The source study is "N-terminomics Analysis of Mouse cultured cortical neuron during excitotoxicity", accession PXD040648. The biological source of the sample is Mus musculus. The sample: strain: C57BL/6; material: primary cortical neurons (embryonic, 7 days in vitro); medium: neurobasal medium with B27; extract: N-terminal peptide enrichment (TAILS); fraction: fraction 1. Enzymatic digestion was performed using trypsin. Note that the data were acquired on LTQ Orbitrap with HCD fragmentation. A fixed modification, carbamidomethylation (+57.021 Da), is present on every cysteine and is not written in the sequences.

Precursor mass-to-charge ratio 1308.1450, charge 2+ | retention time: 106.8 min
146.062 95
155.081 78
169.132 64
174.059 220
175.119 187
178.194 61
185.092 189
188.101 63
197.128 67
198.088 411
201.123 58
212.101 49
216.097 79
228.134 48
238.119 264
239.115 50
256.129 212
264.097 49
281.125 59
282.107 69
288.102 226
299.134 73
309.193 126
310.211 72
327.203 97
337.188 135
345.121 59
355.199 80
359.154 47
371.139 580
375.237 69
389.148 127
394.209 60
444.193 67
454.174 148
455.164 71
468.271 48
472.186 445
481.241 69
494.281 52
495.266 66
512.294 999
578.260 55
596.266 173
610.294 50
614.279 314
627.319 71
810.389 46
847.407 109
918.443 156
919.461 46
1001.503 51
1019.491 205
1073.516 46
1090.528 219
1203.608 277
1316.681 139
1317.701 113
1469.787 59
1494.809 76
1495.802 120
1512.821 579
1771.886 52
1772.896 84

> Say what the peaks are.
146.062 = a1, 155.081 = PG internal, 169.132 = PV-CO internal, 174.059 = b1, 175.119 = y1, 188.101 = NT-CO internal, 197.128 = PV internal, 198.088 = NT-H2O internal, 201.123 = TV internal, 216.097 = NT internal, 238.119 = TPG-H2O internal, 239.115 = HT internal, 256.129 = TPG internal, 288.102 = b2, 310.211 = PVI internal, 355.199 = PGTV internal, 359.154 = VGSD internal, 371.139 = b3-H2O, 375.237 = y3, 389.148 = b3, 472.186 = b4-H2O, 494.281 = y4-H2O, 495.266 = y4-NH3, 512.294 = y4, 610.294 = y5-NH3, 627.319 = y5, 847.407 = y7, 918.443 = y8, 1019.491 = y9, 1090.528 = y10, 1203.608 = y11, 1316.681 = y12, 1494.809 = y14-H2O, 1495.802 = y14-NH3, 1512.821 = y14, 1771.886 = y17, 1772.896 = y17 M+1

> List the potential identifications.
[Acetyl]-MNTTPGTVGSDPVILATAGYDHTVR, near certain, 99%